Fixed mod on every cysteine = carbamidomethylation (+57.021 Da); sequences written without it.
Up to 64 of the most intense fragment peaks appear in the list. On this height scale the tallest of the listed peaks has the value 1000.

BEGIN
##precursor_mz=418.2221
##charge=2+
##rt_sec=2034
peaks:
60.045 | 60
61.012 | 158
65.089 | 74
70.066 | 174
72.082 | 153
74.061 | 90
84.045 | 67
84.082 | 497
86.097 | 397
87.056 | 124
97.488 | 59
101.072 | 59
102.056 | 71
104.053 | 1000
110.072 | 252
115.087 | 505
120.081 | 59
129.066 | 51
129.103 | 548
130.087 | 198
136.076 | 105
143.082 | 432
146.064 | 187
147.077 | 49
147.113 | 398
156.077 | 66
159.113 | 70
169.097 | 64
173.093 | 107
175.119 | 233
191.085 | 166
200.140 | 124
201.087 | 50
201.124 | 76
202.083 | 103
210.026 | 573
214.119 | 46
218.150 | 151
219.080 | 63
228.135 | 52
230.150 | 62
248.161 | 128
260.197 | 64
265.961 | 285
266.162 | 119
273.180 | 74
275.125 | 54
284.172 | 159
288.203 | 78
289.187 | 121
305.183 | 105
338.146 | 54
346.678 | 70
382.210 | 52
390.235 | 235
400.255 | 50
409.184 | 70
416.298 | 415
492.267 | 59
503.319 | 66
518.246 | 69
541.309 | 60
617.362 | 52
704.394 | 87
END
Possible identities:
* MSNITAAK: 99%
PTMs: none | Formula: C34H62N10O12S | Share of listed intensity explained: 43%
Fragment assignments: 60.05: imm(S), 74.06: imm(T), 84.08: imm(K-17), 86.10: imm(L/I), 87.06: imm(N), 104.05: imm(M), 129.10: y1-18, 130.09: y1-17, 147.11: y1, 191.09: a2, 200.14: y2-18, 201.12: y2-17, 218.15: y2, 219.08: b2, 289.19: y3, 390.24: y4, 503.32: y5, 617.36: y6, 704.39: y7

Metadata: The sample was digested using trypsin. MS/MS on Q Exactive, fragmentation by HCD.